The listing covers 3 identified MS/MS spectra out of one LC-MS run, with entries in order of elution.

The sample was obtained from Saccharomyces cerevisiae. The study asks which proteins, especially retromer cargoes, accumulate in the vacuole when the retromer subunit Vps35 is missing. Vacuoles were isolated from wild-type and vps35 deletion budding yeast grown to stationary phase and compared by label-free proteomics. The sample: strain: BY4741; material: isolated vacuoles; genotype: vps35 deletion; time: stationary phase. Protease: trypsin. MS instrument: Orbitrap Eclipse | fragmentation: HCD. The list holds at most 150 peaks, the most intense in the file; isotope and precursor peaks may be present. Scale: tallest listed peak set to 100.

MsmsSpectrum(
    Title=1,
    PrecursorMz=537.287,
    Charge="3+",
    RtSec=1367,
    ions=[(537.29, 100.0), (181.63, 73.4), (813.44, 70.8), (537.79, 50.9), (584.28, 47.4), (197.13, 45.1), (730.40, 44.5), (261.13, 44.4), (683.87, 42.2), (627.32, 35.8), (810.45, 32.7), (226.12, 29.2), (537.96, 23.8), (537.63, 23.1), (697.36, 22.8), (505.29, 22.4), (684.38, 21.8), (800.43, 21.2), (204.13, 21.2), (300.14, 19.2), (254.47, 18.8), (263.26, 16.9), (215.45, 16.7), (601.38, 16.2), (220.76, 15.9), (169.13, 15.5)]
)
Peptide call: DKIESNILIHQN[+0.9840]GK - probable
Explained intensity: 31%
Protein: Syntaxin VAM3 (VAM3, Q12241)
Residues the ladder does not order: D1-K2, E4-I7, H10-N12, G13-K14
Annotated peaks: 204.13 (y_2), 226.12 (b_2-H2O), 505.29 (b_9-NH3++), 584.28 (y_5), 627.32 (y_11++), 683.87 (y_12++), 684.38 (y_12++ M+1), 697.36 (y_6), 810.45 (y_7)

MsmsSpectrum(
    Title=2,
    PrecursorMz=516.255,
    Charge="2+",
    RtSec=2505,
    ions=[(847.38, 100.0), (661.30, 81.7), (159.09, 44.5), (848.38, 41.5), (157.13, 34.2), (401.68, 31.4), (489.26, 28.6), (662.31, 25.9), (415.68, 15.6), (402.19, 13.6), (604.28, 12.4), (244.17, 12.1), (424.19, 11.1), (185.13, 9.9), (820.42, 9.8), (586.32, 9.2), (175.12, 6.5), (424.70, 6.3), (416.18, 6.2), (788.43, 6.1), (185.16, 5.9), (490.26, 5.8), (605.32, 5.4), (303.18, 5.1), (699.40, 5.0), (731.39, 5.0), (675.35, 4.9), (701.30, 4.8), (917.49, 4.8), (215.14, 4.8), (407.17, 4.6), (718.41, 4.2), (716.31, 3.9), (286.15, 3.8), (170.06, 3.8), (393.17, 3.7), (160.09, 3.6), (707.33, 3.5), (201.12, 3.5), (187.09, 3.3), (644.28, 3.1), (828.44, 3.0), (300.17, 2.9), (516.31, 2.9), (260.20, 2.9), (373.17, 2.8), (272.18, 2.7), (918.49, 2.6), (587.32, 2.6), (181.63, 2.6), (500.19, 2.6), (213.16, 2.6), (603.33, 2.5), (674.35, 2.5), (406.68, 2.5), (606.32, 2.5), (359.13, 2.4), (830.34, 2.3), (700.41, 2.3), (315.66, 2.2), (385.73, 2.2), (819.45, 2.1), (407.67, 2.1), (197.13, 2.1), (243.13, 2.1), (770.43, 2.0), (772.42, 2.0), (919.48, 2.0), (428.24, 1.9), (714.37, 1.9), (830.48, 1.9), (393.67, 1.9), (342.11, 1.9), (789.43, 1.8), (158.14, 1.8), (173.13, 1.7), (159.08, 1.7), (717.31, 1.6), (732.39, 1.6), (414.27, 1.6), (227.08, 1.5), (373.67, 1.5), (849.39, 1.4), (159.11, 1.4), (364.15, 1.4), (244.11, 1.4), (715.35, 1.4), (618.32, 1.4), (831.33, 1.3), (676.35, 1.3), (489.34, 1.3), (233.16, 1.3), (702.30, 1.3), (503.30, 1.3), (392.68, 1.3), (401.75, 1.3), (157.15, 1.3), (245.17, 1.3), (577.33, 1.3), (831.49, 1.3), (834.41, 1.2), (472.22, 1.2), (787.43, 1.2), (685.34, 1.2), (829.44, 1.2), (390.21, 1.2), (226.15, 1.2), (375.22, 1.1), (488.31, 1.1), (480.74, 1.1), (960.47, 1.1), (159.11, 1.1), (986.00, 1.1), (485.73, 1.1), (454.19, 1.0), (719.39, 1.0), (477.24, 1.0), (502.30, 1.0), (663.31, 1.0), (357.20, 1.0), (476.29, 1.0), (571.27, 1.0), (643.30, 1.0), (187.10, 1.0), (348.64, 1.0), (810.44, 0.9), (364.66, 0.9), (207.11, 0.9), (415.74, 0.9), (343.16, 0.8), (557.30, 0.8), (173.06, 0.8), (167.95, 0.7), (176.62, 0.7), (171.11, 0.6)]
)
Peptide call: ALWGDWQR - confident
Explained intensity: 62%
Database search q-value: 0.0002
Protein: Uncharacterized vacuolar membrane protein YNL115C (YNL115C, P53925)
Residues the ladder does not order: none
Annotated peaks: 157.13 (a_2), 158.14 (a_2 M+1), 159.09 (immonium W), 160.09 (immonium W M+1), 173.06 (int. GD), 175.12 (y_1), 185.13 (b_2), 244.11 (int. WG), 272.18 (int. LW-CO), 286.15 (y_2-NH3), 300.17 (int. LW), 303.18 (y_2), 359.13 (int. WGD), 415.68 (y_6-NH3++), 416.18 (y_6-NH3++ M+1), 424.19 (y_6++), 424.70 (y_6++ M+1), 480.74 (y_7++), 489.26 (y_3), 490.26 (y_3 M+1), 604.28 (y_4), 643.30 (y_5-H2O), 644.28 (y_5-NH3), 661.30 (y_5), 662.31 (y_5 M+1), 663.31 (y_5 M+2), 847.38 (y_6), 848.38 (y_6 M+1), 849.39 (y_6 M+2), 960.47 (y_7)

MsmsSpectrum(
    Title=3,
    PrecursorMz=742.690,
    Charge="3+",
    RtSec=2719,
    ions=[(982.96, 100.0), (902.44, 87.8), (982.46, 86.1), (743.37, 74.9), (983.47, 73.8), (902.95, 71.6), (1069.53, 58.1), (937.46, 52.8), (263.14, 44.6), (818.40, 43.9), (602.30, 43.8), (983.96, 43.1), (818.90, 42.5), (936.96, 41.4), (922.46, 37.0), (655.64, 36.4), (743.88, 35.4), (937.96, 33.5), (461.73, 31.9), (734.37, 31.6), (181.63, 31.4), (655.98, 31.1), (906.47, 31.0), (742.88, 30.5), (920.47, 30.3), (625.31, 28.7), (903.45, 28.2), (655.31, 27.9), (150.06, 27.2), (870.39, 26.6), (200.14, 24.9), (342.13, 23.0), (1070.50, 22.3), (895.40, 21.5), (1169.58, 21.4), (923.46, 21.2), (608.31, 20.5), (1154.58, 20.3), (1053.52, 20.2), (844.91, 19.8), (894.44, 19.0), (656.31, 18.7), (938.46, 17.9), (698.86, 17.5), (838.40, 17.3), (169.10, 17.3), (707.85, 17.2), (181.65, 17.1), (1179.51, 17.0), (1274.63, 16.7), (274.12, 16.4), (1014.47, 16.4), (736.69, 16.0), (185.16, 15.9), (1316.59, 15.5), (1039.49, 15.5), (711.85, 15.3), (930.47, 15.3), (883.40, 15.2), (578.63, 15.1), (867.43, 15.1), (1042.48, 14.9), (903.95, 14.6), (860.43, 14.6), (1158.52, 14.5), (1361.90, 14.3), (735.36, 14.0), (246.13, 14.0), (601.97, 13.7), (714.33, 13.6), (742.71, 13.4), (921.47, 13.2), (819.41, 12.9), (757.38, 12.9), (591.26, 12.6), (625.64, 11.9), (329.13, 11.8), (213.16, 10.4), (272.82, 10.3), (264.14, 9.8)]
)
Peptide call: AKDEVELHFPKPEDPAC[+57.0215]IM - probable
Explained intensity: 43%
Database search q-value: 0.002
Protein: Long-chain-fatty-acid--CoA ligase 4 (FAA4, P47912)
Residues the ladder does not order: A1-K2, D3-H8, P10-D14, P15-A16
Annotated peaks: 150.06 (y_1), 200.14 (b_2), 263.14 (y_2), 264.14 (y_2 M+1), 329.13 (int. PAC[+57.0215]), 342.13 (int. PED), 461.73 (b_8++), 591.26 (y_5), 736.69 (precursor-H2O+++), 818.40 (b_14++), 818.90 (b_14++ M+1), 819.41 (b_14++ M+2), 902.44 (b_16++), 902.95 (b_16++ M+1), 903.45 (b_16++ M+2), 903.95 (b_16++ M+3), 922.46 (b_8), 923.46 (b_8 M+1), 982.46 (b_17++), 982.96 (b_17++ M+1), 983.47 (b_17++ M+2), 983.96 (b_17++ M+3), 1042.48 (y_9-H2O), 1069.53 (b_9)